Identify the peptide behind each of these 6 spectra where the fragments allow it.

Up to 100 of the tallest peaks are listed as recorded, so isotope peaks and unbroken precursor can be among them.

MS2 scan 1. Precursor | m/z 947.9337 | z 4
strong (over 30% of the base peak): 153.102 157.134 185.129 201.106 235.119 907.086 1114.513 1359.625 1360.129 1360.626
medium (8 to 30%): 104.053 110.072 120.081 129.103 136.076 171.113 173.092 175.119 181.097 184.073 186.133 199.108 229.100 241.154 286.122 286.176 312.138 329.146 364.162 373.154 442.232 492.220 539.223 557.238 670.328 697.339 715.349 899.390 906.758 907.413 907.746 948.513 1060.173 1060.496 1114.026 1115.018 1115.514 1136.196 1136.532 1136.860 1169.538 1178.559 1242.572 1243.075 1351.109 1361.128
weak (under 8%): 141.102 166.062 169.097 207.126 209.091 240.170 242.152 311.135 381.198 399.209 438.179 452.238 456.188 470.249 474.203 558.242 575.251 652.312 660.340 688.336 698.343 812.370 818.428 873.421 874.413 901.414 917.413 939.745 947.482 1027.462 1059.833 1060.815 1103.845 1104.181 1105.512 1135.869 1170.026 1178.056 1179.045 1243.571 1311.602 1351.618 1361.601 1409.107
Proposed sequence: LATPMGSTTIPHEQPAGRPGAQGYSAS[+79.9663]GASDSSAAHSR (0.40) or LATPMGSTTIPHEQPAGRPGAQGYS[+79.9663]ASGASDSSAAHSR (0.30) or LATPMGSTTIPHEQPAGRPGAQGYSASGAS[+79.9663]DSSAAHSR (0.10) or LATPMGSTTIPHEQPAGRPGAQGYSASGASDS[+79.9663]SAAHSR (0.05) or something else (0.15)
The peaks do not settle the modification site.
From protein: MAP kinase kinase (mek-1, Q7RYZ6)
What each peak is (top candidate): 175.12: y1, 399.21: y3, 470.25: y4, 181.10: y5+++, 715.35: y7, 917.41: y9, 185.13: b2, 286.18: b3, 381.20: y3-H2O, 452.24: y4-H2O, 697.34: y7-H2O, 812.37: y8-H2O, 899.39: y9-H2O, 1027.46: y11-H2O, 1114.03: y24-H3PO4++, 1178.06: y25-H3PO4++, 1242.57: y26-H3PO4++, 1351.11: y27-H2O++, 1359.63: y28-H3PO4++, 157.13: a2, 286.12: int. PMG, 364.16: int. PHE, 373.15: int. PMGS, 474.20: int. PMGST, 492.22: int. PHEQ, 575.25: int. PMGSTT, 104.05: imm M, 110.07: imm H, 136.08: imm Y, 186.13: b2 isotope, 698.34: y7-H2O isotope, 1178.56: y25-H3PO4++ isotope, 1243.08: y26-H3PO4++ isotope, 1243.57: y26-H3PO4++ 2nd isotope, 1351.62: y27-H2O++ isotope, 1360.13: y28-H3PO4++ isotope, 1360.63: y28-H3PO4++ 2nd isotope, 1361.13: y28-H3PO4++ 3rd isotope

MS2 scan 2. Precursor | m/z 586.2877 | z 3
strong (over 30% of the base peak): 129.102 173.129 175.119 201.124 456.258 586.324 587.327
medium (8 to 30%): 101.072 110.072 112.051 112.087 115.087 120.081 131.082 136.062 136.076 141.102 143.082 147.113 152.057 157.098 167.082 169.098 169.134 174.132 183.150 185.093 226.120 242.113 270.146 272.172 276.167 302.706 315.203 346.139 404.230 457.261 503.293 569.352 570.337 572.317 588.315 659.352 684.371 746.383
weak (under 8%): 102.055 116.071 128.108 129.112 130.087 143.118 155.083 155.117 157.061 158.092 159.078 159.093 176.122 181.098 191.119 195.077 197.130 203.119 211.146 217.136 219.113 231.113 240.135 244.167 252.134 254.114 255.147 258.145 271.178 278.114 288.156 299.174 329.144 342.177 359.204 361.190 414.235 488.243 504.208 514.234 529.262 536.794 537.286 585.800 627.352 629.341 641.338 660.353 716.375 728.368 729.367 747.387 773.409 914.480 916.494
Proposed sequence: SISLAPSSGLSSS[+79.9663]VQTR (0.85) or SISLAPSSGLSS[+79.9663]SVQTR (0.05)
The peaks do not settle the modification site.
Monoisotopic mass: 1755.8404 Da
From protein: F-box domain-containing protein (NCU07746, Q7S1T2)
What each peak is (top candidate): 175.12: y1, 276.17: y2, 404.23: y3, 503.29: y4, 201.12: b2, 288.16: b3, 158.09: y1-NH3, 572.32: y5-H3PO4, 659.35: y6-H3PO4, 746.38: y7-H3PO4, 916.49: y9-H3PO4, 270.15: b3-H2O, 173.13: a2, 240.14: int. SGL-H2O, 258.15: int. SGL, 329.14: int. PSSG, 529.26: int. PSSGLS, 101.07: imm Q, 112.09: imm R-NH3, 129.11: imm R, 174.13: a2 isotope, 176.12: y1 isotope, 660.35: y6-H3PO4 isotope, 747.39: y7-H3PO4 isotope

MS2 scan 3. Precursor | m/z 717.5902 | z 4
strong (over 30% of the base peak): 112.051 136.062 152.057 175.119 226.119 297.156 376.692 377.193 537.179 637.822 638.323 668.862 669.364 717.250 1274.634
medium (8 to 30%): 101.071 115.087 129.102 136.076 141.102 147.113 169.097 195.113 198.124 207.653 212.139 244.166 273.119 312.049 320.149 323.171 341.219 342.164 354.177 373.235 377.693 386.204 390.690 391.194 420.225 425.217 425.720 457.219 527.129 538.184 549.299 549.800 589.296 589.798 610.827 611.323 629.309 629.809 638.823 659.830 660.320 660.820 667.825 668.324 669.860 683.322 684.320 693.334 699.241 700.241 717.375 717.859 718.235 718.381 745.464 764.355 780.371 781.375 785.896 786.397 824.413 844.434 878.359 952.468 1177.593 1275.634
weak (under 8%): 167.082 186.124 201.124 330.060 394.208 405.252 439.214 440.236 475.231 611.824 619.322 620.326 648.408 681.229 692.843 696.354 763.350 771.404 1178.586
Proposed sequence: LPSANMS[+79.9663]PPPPQPAQPPQQQQQQHR (0.70) or LPS[+79.9663]ANMSPPPPQPAQPPQQQQQQHR (0.30)
The peaks do not settle the modification site.
From protein: MADS-box MEF2 type transcription factor MIG1 (NCU02558, Q7SHQ7)
What each peak is (top candidate): 175.12: y1, 440.24: y3, 696.35: y5, 824.41: y6, 952.47: y7, 1177.59: y9, 589.30: y9++, 1274.63: y10, 637.82: y10++, 785.90: y13++, 629.31: y10-NH3++, 693.33: y11-NH3++, 683.32: b7-H3PO4, 780.37: b8-H3PO4, 273.12: int. SAN, 297.16: int. QPA, 323.17: int. PPQ, 354.18: int. PQQ, 394.21: int. PQPA, 420.23: int. PPPQ, 425.22: int. QPAQ, 619.32: int. PPQPAQ, 101.07: imm Q, 589.80: y9++ isotope, 629.81: y10-NH3++ isotope, 638.32: y10++ isotope, 638.82: y10++ 2nd isotope, 684.32: b7-H3PO4 isotope, 781.38: b8-H3PO4 isotope, 786.40: y13++ isotope, 1178.59: y9 isotope, 1275.63: y10 isotope

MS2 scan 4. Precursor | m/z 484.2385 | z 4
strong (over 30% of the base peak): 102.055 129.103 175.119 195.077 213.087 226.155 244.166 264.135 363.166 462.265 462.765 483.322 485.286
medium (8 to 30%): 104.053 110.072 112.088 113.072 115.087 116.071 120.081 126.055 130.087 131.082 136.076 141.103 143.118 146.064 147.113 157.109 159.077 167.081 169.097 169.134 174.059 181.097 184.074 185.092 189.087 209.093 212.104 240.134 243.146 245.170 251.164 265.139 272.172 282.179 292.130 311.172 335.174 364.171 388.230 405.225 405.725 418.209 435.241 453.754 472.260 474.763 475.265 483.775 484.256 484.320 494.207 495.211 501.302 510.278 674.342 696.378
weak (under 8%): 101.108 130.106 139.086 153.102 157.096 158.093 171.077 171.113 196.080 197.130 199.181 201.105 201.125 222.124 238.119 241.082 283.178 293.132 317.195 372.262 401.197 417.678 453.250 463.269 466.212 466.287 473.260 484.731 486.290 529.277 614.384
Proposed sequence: ASPAPPHS[+79.9663]PTKSPNPAAAR (0.65) or AS[+79.9663]PAPPHSPTKSPNPAAAR (0.15) or ASPAPPHSPT[+79.9663]KSPNPAAAR (0.05) or something else (0.15)
The peaks do not settle the modification site.
From protein: Uncharacterized protein (NCU00241, Q7RZX0)
What each peak is (top candidate): 175.12: y1, 317.20: y3, 388.23: y4, 243.15: y5++, 696.38: y7, 159.08: b2, 157.11: y1-H2O, 158.09: y1-NH3, 238.12: b3-H2O, 131.08: a2, 101.11: imm K, 110.07: imm H, 112.09: imm R-NH3

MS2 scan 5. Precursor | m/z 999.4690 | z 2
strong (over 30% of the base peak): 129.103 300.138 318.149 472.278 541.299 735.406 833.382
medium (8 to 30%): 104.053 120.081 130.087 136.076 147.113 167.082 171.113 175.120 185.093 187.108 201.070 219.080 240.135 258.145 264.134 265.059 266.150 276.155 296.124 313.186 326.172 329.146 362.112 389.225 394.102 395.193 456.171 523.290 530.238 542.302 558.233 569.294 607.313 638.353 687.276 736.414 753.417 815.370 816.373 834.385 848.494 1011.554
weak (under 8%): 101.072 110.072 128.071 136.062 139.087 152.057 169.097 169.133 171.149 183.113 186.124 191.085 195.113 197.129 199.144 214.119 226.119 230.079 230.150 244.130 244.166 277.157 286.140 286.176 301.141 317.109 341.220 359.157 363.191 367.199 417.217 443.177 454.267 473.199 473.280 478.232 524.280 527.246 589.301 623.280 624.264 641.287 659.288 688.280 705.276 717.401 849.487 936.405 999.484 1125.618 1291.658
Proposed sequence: MSVVNDSGVYLPPS[+79.9663]PVEK (0.99)
Monoisotopic mass: 1996.9217 Da
From protein: Uncharacterized protein (NCU00521, Q7SCL6)
What each peak is: 147.11: y1, 276.16: y2, 472.28: y4, 833.38: y7, 219.08: b2, 318.15: b3, 417.22: b4, 129.10: y1-H2O, 130.09: y1-NH3, 258.15: y2-H2O, 454.27: y4-H2O, 541.30: y5-H3PO4, 638.35: y6-H3PO4, 735.41: y7-H3PO4, 815.37: y7-H2O, 848.49: y8-H3PO4, 1011.55: y9-H3PO4, 201.07: b2-H2O, 300.14: b3-H2O, 191.09: a2, 389.23: a4, 169.10: int. SV-H2O, 169.13: int. PV-CO, 171.15: int. VV-CO, 186.12: int. VN-CO, 187.11: int. SV, 195.11: int. PP, 197.13: int. PV, 199.14: int. VV, 214.12: int. VN, 226.12: int. SGV-H2O, 230.08: int. ND, 244.13: int. SGV, 265.06: int. PS[+79.9663], 277.16: int. YL, 286.18: int. SVV, 313.19: int. VVN, 317.11: int. NDS, 326.17: int. PVE, 329.15: int. VND, 359.16: int. DSGV, 362.11: int. PPS[+79.9663], 473.28: int. VYLP, 558.23: int. PPS[+79.9663]PV, 687.28: int. PPS[+79.9663]PVE, 104.05: imm M, 136.08: imm Y, 301.14: b3-H2O isotope, 542.30: y5-H3PO4 isotope, 688.28: int. PPS[+79.9663]PVE isotope, 736.41: y7-H3PO4 isotope, 816.37: y7-H2O isotope, 834.39: y7 isotope

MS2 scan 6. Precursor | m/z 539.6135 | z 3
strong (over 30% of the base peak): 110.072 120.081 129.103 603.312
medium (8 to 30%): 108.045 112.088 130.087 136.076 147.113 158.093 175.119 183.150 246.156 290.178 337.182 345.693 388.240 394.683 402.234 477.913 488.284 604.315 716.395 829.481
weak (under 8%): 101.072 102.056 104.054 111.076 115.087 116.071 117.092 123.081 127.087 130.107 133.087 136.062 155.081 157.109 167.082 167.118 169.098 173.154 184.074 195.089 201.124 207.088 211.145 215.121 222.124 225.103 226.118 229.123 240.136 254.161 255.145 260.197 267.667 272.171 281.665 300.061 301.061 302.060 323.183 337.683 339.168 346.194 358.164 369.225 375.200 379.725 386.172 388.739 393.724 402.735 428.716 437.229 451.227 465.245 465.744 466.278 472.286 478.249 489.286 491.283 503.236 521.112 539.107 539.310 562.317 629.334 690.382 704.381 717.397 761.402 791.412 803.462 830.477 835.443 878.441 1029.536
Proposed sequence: KRHS[+79.9663]AQLIDLEAR (0.99)
Monoisotopic mass: 1615.8196 Da
From protein: Involucrin repeat protein (NCU02793, V5IRA6)
What each peak is: 175.12: y1, 246.16: y2, 375.20: y3, 488.28: y4, 603.31: y5, 716.40: y6, 829.48: y7, 394.68: b6++, 451.23: b7++, 157.11: y1-H2O, 158.09: y1-NH3, 491.28: b4-H3PO4, 562.32: b5-H3PO4, 281.67: b5-H3PO4++, 690.38: b6-H3PO4, 345.69: b6-H3PO4++, 386.17: b6-NH3++, 803.46: b7-H3PO4, 402.23: b7-H3PO4++, 358.16: int. DLE, 101.07: imm Q, 102.06: imm E, 110.07: imm H, 112.09: imm R-NH3, 111.08: imm H isotope, 346.19: b6-H3PO4++ isotope, 402.74: b7-H3PO4++ isotope, 489.29: y4 isotope, 604.32: y5 isotope, 717.40: y6 isotope, 830.48: y7 isotope

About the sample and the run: Sample source (organism): Neurospora crassa. Protein digestion was performed with trypsin. What were the spectra measured on? Q Exactive.